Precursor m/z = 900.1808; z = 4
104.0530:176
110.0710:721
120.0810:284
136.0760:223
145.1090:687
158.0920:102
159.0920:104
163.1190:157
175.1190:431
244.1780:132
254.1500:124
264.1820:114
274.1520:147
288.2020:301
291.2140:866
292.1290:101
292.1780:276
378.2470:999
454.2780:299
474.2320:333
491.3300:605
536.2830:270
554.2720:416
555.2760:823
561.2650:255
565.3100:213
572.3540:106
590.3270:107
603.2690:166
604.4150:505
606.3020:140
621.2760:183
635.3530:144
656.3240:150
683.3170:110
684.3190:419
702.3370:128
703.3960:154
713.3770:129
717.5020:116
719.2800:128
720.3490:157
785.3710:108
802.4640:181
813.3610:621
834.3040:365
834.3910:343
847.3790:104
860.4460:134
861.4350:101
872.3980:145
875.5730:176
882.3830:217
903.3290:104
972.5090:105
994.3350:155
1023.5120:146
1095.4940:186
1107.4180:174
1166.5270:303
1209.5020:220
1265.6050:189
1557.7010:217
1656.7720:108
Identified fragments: y1 = 291.2140 | y2 = 454.2780 | y4 = 713.3770 | y5 = 860.4460 | y6 = 1023.5120 | b4 = 621.2760 | b5 = 720.3490 | b6 = 834.3910 | b9 = 1209.5020 | y3-NH3 = 565.3100 | b4-H2O = 603.2690 | b5-H2O = 702.3370 | Imm-M = 104.0530 | Imm-H = 110.0710 | Imm-F = 120.0810 | Imm-Y = 136.0760 | whole tag = 145.1090
Candidates: {"[+144.1021]-QC[+57.0215]TSVNMEDLVIAHHEMGHIQYFMQYK[+144.1021]": "fairly confident, 90%"}
Chemical formula: C152[13C]6H241N41[15N]2O45S4; Monoisotopic mass: 3596.6917 Da; Error: +0.7 ppm; Backbone bonds with an ion: 9 of 26; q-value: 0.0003; Source protein: Angiotensin-converting enzyme (Ace, P09470); Protein positions: 979-1005; Observed mass: 3596.694 Da; Order taken from the database: Q1-S4, M7-D9, L10-Q21, M24-Q25

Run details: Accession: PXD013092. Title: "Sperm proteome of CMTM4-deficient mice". The sample derives from Mus musculus. Protease: trypsin. Acquisition instrument: Q Exactive.